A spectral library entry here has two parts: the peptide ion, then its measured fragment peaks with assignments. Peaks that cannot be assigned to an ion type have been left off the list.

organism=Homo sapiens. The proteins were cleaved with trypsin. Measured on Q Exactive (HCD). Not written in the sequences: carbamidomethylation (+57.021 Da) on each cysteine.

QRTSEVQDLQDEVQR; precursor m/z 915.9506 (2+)
[175.119, 55] [y1] [217.083, 11] [int(SE)] [228.134, 7] [int(VQ)] [257.169, 8] [a2] [285.164, 79] [b2]
[300.119, 16] [int(TSE-H2O)] [303.174, 7] [y2] [316.150, 10] [int(SEV)] [318.130, 15] [int(TSE)] [368.201, 8] [b3-H2O]
[386.211, 100] [b3] [417.200, 7] [int(TSEV)] [455.234, 27] [b4-H2O] [473.242, 9] [b4] [584.276, 28] [b5-H2O]
[602.286, 19] [b5] [701.356, 10] [b6] [1002.485, 38] [y8] [1112.541, 7] [y9-H2O] [1113.525, 23] [y9-NH3]
[1130.545, 61] [y9] [1229.612, 35] [y10] [1358.657, 10] [y11] [1445.695, 10] [y12] [1546.737, 7] [y13]
ID confidence: 99%